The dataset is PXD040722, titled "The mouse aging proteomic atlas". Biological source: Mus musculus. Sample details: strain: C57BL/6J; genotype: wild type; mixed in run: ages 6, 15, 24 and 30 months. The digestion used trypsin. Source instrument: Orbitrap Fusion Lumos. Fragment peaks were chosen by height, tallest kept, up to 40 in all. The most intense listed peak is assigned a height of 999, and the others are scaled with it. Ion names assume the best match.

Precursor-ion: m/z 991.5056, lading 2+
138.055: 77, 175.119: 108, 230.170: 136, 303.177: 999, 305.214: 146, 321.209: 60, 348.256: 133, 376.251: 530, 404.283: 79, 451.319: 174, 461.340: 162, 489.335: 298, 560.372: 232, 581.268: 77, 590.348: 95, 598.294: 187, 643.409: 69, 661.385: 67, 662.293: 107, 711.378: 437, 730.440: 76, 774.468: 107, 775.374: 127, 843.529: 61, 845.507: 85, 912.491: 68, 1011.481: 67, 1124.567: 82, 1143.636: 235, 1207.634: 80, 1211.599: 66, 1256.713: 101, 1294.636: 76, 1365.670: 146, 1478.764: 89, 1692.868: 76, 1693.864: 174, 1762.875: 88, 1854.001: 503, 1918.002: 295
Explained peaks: y1 at 175.119; y2 at 303.177; tag ion at 305.214; a1 at 348.256; b1 at 376.251; a2 at 461.340; b2 at 489.335; b3 at 560.372; y5-CH4SO at 598.294; b4-CH4SO at 643.409; y5 at 662.293; y6-CH4SO at 711.378; b5-CH4SO at 730.440; y6 at 775.374; b6-CH4SO at 843.529; y9-CH4SO at 1011.481; y10-CH4SO at 1124.567; b9-CH4SO at 1143.636; b9 at 1207.634; y11-CH4SO at 1211.599; b10-CH4SO at 1256.713
Candidates:
1. [TMTpro]-AIAM[Oxidation]SLGQDIPM[Oxidation]DQR	secure
Explained intensity: 64%; Backbone bonds with an ion: 7 of 14; Protein match: E3 ubiquitin-protein ligase HUWE1 (Huwe1, Q7TMY8); Location: 1378-1392; Species: Mus musculus